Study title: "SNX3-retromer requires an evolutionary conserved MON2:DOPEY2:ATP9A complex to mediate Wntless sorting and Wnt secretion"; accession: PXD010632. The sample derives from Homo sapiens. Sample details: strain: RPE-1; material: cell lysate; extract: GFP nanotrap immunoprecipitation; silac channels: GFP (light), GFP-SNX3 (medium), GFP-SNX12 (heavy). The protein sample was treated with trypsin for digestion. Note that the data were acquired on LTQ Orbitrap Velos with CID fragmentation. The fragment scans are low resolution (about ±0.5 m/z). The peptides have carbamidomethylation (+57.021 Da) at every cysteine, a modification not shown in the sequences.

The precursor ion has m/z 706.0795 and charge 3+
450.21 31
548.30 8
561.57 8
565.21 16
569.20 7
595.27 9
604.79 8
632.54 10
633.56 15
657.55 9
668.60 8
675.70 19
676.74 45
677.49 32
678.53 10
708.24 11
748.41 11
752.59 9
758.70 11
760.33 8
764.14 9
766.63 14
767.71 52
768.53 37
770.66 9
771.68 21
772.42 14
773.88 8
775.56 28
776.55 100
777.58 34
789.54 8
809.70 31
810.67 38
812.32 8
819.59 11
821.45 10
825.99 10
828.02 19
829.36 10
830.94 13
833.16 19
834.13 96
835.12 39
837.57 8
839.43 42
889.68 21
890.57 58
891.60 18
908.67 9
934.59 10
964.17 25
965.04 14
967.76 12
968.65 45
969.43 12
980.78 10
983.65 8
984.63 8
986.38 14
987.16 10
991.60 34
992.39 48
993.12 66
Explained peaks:
y15++ 776.55
y16++ or b16++ 834.13
y17++ 890.57
y19++ 992.39
y13++ 676.74
b19++ 968.65
y4 or b4 450.21
y18++ 964.17
b5 565.21
y12++ 633.56
y8-NH3 934.59
y11++ 604.79
b5-NH3 548.30
y19-H2O++ 983.65
y10++ 561.57
Match: K(+4.03)GFLDQASGSAVLLLR(+6.02)PGDR(+6.02) (confidence 0.99)
Monoisotopic mass: 2115.2141 Da
Error: +1.2 ppm
Backbone bonds with an ion: 9 of 19
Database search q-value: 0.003
Order not fixed by the main ion series: L4-D5, Q6-A7, A11-D19